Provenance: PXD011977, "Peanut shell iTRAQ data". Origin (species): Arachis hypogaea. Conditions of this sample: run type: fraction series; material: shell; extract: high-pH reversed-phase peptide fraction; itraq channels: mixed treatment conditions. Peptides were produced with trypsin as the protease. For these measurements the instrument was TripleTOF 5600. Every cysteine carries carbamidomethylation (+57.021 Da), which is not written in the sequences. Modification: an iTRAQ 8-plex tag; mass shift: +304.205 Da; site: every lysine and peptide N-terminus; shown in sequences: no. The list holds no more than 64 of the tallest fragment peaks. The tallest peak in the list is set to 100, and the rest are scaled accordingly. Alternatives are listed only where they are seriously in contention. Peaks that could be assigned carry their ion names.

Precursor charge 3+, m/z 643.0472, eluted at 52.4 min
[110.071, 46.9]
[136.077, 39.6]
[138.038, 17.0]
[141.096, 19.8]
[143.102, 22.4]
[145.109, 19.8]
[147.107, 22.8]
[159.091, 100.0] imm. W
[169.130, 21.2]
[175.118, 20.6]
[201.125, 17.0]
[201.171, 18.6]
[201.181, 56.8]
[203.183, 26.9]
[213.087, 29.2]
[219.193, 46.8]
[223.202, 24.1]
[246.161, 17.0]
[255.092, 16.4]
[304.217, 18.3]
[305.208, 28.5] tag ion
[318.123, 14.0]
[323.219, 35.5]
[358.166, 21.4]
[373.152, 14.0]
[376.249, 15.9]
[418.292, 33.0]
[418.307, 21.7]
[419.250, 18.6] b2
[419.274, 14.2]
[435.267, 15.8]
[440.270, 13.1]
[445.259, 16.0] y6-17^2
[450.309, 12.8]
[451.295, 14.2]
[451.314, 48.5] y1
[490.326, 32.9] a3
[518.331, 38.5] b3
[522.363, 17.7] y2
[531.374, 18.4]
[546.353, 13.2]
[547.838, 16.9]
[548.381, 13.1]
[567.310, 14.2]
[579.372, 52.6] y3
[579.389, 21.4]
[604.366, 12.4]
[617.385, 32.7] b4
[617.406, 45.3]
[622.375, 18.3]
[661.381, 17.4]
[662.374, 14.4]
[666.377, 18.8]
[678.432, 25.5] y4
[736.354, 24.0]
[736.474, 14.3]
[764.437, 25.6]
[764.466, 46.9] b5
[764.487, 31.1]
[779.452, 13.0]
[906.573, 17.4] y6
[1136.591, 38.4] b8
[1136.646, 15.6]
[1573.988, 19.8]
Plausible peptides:
* GGVVFWADLVGAK (confidence 99%)
PTMs: only the fixed ones | Theoretical neutral mass: 1926.1188 Da | Backbone bonds with an ion: 10 of 12 | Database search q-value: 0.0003 | Order taken from the database: G1-G2, W6-A7